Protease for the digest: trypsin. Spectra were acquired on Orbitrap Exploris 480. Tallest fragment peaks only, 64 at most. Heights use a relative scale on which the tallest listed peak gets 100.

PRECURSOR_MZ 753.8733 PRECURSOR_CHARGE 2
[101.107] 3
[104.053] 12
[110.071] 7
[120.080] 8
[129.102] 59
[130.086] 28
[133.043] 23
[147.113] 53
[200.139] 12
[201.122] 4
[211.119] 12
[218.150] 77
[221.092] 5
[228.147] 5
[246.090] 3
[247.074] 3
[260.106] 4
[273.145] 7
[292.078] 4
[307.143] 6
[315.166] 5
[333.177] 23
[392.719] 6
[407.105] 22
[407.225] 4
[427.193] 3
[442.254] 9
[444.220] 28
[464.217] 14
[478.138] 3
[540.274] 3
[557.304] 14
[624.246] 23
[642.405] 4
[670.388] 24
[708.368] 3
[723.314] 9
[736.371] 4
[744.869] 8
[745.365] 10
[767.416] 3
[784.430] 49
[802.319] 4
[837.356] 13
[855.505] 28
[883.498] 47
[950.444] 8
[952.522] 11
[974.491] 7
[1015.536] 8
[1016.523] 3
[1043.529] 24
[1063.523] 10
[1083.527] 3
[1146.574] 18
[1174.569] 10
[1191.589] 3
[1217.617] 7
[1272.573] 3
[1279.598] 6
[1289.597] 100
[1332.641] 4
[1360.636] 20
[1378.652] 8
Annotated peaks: 147.113 [y1], 218.150 [y2], 333.177 [y3], 464.217 [y4], 624.246 [y5], 723.314 [y6], 837.356 [y7], 950.444 [y8], 1063.523 [y9], 1279.598 [y11], 228.147 [b2], 444.220 [b4], 557.304 [b5], 670.388 [b6], 784.430 [b7], 392.719 [b7²⁺], 883.498 [b8], 442.254 [b8²⁺], 1043.529 [b9], 1174.569 [b10], 1289.597 [b11], 1360.636 [b12], 129.102 [y1-H2O], 130.086 [y1-NH3], 200.139 [y2-H2O], 201.122 [y2-NH3], 315.166 [y3-H2O], 211.119 [b2-NH3], 427.193 [b4-NH3], 540.274 [b5-NH3], 1272.573 [b11-NH3], 855.505 [a8], 1015.536 [a9], 1146.574 [a10], 1332.641 [a12], 744.869 [precursor-H2O²⁺], 745.365 [precursor-NH3²⁺], 247.074 [internal MD], 260.106 [internal VC(+57.02)], 292.078 [internal C(+57.02)M], 407.105 [internal C(+57.02)MD], 478.138 [internal C(+57.02)MDA], 101.107 [immonium K], 104.053 [immonium M], 133.043 [immonium C(cam)]
Matches: {"ARTDLLNVC(+57.02)MDAK": 0.99}
PTMs: carbamidomethylation on C9
Calculated mass: 1505.7330 Da
Error: -0.7 ppm
Explained intensity: 90%
Backbone bonds with an ion: 10 of 12
Order not shown by the fragments: A1-R2, T3-D4